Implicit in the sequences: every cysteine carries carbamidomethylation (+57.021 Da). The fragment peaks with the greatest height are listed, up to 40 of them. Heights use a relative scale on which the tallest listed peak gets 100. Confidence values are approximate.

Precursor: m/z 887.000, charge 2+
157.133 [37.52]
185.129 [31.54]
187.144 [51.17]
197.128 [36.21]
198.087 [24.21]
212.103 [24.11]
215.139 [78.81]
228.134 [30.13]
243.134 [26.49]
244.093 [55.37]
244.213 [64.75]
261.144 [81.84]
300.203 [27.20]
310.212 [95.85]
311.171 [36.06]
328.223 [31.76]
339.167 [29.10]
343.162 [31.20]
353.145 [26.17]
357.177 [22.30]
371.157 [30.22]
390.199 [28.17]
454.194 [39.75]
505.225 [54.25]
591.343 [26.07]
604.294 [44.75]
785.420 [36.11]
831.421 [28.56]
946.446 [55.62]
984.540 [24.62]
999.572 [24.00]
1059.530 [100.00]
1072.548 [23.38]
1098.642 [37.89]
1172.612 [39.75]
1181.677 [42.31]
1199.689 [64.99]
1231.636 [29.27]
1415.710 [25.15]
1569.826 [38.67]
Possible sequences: {"ITILTDVKDVTIEALE": "high"}
Modified residues: none
Formula: C79H137N17O28
Monoisotopic mass: 1771.9819 Da
Protein: Calpain large subunit domain III containing protein (EHI_146330, C4M9C0)
Position in protein: 576-591
Protein's organism: Entamoeba histolytica
Assignments:
157.133 [37.52] ?
185.129 [31.54] ?
187.144 [51.17] a2+
197.128 [36.21] b2-H2O+
198.087 [24.21] ?
212.103 [24.11] ?
215.139 [78.81] b2+
228.134 [30.13] ?
243.134 [26.49] y2-H2O+
244.093 [55.37] ?
244.213 [64.75] ?
261.144 [81.84] y2+
300.203 [27.20] ?
310.212 [95.85] b3-H2O+
311.171 [36.06] ?
328.223 [31.76] b3+
339.167 [29.10] ?
343.162 [31.20] ?
353.145 [26.17] ?
357.177 [22.30] ?
371.157 [30.22] ?
390.199 [28.17] ?
454.194 [39.75] ?
505.225 [54.25] ?
591.343 [26.07] b11-H2O++
604.294 [44.75] ?
785.420 [36.11] ?
831.421 [28.56] ?
946.446 [55.62] ?
984.540 [24.62] ?
999.572 [24.00] b9+
1059.530 [100.00] ?
1072.548 [23.38] ?
1098.642 [37.89] b10+
1172.612 [39.75] ?
1181.677 [42.31] b11-H2O+
1199.689 [64.99] b11+
1231.636 [29.27] y11+
1415.710 [25.15] ?
1569.826 [38.67] ?

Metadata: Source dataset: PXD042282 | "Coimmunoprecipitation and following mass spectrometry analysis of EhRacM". The sample is from Entamoeba histolytica HM-1:IMSS. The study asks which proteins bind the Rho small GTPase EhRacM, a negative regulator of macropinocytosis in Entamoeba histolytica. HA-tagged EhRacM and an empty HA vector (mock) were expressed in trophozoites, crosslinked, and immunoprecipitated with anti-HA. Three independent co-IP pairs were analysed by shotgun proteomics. Recorded for this sample: strain: HM-1:IMSS; material: trophozoites; genotype: empty vector (pEhEx-HA mock); treatment: DSP crosslinking; medium: BIS medium; extract: anti-HA co-immunoprecipitation eluate. Enzyme used for proteolysis: trypsin. The peptides were measured on Orbitrap Fusion Lumos.